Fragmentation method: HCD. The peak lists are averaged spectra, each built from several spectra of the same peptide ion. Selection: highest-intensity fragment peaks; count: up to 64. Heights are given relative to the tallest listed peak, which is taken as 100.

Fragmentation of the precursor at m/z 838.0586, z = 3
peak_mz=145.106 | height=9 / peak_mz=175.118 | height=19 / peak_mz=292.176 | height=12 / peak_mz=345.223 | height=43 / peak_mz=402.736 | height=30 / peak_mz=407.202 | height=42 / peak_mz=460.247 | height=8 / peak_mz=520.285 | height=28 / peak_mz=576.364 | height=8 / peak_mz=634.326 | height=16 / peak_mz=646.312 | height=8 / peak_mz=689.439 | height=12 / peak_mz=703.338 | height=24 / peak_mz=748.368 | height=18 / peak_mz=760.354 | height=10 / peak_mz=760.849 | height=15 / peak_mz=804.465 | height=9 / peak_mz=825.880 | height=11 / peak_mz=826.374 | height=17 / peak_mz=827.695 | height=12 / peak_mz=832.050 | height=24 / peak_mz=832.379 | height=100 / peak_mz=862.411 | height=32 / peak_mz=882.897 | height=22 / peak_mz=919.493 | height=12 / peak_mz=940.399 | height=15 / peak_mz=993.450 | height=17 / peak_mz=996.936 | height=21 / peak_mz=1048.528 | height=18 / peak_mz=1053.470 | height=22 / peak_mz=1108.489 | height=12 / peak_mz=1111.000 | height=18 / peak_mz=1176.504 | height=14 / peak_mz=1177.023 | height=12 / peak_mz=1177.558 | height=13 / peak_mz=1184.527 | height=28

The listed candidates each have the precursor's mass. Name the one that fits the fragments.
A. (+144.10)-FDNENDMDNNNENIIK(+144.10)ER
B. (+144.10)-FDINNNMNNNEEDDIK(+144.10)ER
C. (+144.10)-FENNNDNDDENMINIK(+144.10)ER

B - (+144.10)-FDINNNMNNNEEDDIK(+144.10)ER. Match counts for b and y ions: 8 for A, 23 for B and 8 for C.

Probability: 99%
Peak annotations: 145.106 [whole tag]; 175.118 [y1]; 292.176 [b1]; 345.223 [y4^2+]; 402.736 [y5^2+]; 407.202 [b2]; 460.247 [y6^2+]; 520.285 [b3]; 634.326 [b4]; 646.312 [y9^2+]; 689.439 [y4]; 703.338 [y10^2+]; 748.368 [b5]; 760.354 [y11^2+]; 760.849 [y11^2+ isotope]; 804.465 [y5]; 825.880 [y12^2+]; 826.374 [y12^2+ isotope]; 832.050 [p-H2O^3+]; 832.379 [p-NH3^3+]; 862.411 [b6]; 882.897 [y13^2+]; 919.493 [y6]; 993.450 [b7]; 996.936 [y15^2+]; 1048.528 [y7]; 1053.470 [y16^2+]; 1111.000 [y17^2+]